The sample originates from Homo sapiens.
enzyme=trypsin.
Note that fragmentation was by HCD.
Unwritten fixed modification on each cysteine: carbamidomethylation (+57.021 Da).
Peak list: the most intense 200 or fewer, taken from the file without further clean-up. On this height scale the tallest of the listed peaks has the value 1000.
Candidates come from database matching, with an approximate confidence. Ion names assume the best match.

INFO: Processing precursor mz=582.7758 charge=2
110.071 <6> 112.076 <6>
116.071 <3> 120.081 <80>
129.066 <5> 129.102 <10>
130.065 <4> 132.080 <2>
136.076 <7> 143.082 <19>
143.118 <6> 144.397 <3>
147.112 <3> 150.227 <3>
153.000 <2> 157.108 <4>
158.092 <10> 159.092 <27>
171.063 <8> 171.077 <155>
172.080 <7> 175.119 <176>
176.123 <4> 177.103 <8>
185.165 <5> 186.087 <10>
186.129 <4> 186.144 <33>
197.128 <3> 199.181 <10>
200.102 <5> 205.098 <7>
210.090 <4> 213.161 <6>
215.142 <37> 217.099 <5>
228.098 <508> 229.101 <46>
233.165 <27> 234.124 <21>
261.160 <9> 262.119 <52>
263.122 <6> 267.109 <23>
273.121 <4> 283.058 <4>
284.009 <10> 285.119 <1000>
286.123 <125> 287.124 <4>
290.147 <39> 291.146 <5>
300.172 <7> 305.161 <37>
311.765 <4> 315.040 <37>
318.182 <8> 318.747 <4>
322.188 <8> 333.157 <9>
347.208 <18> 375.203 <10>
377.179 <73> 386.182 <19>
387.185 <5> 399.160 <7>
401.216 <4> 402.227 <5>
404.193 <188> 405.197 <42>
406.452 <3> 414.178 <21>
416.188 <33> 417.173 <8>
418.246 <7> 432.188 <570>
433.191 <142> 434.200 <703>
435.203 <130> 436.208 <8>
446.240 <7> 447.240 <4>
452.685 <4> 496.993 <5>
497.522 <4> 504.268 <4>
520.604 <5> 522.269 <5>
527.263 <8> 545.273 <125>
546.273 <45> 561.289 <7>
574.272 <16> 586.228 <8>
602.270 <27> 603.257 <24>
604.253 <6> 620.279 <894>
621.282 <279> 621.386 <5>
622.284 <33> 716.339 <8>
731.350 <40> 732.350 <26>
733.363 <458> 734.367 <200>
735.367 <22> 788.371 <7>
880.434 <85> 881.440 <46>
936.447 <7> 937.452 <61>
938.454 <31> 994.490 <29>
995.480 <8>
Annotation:
* 285.119 = b4
* 620.279 = y5
* 434.200 = y4
* 432.188 = b5
* 228.098 = b3
* 733.363 = y6
* 621.282 = y5 M+1
* 734.367 = y6 M+1
* 404.193 = a5
* 175.119 = y1
* 171.077 = b2
* 433.191 = b5 M+1
* 435.203 = y4 M+1
* 286.123 = b4 M+1
* 545.273 = b6
* 880.434 = y7
* 120.081 = imm(F)
* 377.179 = y3
* 937.452 = y8
* 262.119 = internal-GGF
* 881.440 = y7 M+1
* 229.101 = b3 M+1
* 546.273 = b6 M+1
* 405.197 = a5 M+1
* 731.350 = b7
* 290.147 = y2
* 416.188 = y4-H2O
* 622.284 = y5 M+2
* 938.454 = y8 M+1
* 159.092 = imm(W)
* 233.165 = internal-FL-CO
* 602.270 = y5-H2O
* 732.350 = b7 M+1
* 603.257 = y5-NH3
* 267.109 = b4-H2O
* 735.367 = y6 M+2
* 414.178 = b5-H2O
* 143.082 = a2
* 158.092 = y1-NH3
* 375.203 = internal-GGFL
* 186.087 = internal-AGG
* 333.157 = internal-AGGF
* 261.160 = internal-FL
* 177.103 = internal-GF-CO
* 417.173 = y4-NH3
* 527.263 = b6-H2O
* 436.208 = y4 M+2
* 318.182 = internal-GFL
* 716.339 = y6-NH3
* 172.080 = b2 M+1
* 788.371 = b8
* 205.098 = internal-GF
* 300.172 = internal-LW
* 263.122 = internal-GGF M+1
* 200.102 = a3
* 129.066 = internal-AG
* 157.108 = y1-H2O
* 273.121 = y2-NH3
* 447.240 = internal-FLW
* 287.124 = b4 M+2
* 176.123 = y1 M+1
* 210.090 = b3-H2O
Interpretation: [Acetyl]-GAGGFLWGSDR - high
PTMs: acetylation on the N-terminus; Monoisotopic mass: 1163.5360 Da; Precursor mass error: +0.9 ppm; Bond coverage: 9 of 10; Source protein: KN motif and ankyrin repeat domain-containing protein 4 (KANK4, Q5T7N3); Stretches of unproven order: G1-A2